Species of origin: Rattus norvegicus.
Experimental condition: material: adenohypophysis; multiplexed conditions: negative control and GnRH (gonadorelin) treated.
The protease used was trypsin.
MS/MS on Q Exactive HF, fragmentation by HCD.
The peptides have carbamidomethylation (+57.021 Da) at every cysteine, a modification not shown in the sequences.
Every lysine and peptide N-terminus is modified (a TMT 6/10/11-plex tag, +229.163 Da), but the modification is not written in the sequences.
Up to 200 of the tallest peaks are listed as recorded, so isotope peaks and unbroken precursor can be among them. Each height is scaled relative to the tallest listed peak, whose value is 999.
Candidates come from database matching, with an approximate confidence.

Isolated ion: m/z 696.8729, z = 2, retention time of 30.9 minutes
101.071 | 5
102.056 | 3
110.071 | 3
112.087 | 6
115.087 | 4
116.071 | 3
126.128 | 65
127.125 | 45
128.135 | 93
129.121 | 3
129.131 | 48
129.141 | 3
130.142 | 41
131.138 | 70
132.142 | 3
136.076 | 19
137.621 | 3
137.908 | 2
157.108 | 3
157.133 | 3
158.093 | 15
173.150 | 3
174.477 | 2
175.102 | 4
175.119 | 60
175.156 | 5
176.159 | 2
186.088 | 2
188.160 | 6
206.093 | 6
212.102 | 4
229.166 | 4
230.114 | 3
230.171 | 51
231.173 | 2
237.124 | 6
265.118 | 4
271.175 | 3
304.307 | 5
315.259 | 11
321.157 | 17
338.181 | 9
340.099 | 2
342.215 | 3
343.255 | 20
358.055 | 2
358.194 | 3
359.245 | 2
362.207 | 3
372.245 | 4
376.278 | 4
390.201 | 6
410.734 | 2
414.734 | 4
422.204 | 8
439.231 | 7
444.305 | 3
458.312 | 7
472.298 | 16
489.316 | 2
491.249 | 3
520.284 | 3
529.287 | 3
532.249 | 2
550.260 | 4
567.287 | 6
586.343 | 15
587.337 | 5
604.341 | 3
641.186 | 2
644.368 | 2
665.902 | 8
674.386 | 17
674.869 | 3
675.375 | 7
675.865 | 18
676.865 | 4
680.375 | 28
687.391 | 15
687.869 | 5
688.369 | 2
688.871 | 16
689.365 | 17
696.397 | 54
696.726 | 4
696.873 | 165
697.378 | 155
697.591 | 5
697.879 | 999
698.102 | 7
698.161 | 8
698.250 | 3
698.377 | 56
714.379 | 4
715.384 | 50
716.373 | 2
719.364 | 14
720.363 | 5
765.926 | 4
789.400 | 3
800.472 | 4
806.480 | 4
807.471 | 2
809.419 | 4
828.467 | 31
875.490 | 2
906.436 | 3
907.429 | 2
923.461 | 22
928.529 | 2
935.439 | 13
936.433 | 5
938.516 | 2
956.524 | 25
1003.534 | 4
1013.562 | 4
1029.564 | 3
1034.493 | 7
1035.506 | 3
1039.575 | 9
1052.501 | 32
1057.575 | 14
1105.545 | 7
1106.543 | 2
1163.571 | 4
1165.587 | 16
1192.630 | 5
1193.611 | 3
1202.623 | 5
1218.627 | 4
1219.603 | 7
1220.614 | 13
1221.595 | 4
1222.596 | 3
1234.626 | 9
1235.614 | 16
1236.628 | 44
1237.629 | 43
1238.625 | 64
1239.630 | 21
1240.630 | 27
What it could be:
- CTLDSEVALR (99%)
Formula: C55[13C]4H102N15[15N]O20S
Precursor error: +2.2 ppm
Matched intensity: 32%
Bond coverage: 8 of 9
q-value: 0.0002
Protein match: Oxidoreductase NAD-binding domain-containing protein 1 (Oxnad1, A6KFX2)
Observed mass: 1391.731 Da
Assignments:
- precursor++, 696.873
- precursor++ isotope, 697.378
- reporter ion, 128.135
- reporter ion, 131.138
- reporter ion, 126.128
- y1+, 175.119
- whole tag, 230.171
- reporter ion, 129.131
- reporter ion, 127.125
- reporter ion, 130.142
- y6+, 674.386
- y1-NH3+, 158.093
- b4+, 719.364
- b6+, 935.439
- y4+, 458.312
- b7+, 1034.493
- b8+, 1105.545
- imm R-NH3, 112.087
- b1+, 390.201
- precursor-H2O++, 687.869
- b4+ isotope, 720.363
- y9+, 1003.534
- b9+, 1218.627
- b2+, 491.249
- y2-NH3+, 271.175
- reporter ion, 129.141
- y1-H2O+, 157.108
- a1+, 362.207
- y7+, 789.400
- b3+, 604.341
- imm E, 102.056
- y3-NH3+, 342.215
- reporter ion isotope, 132.142
- b8+ isotope, 1106.543
- whole tag isotope, 231.173
- y3+, 359.245
- precursor-H2O++ isotope, 688.369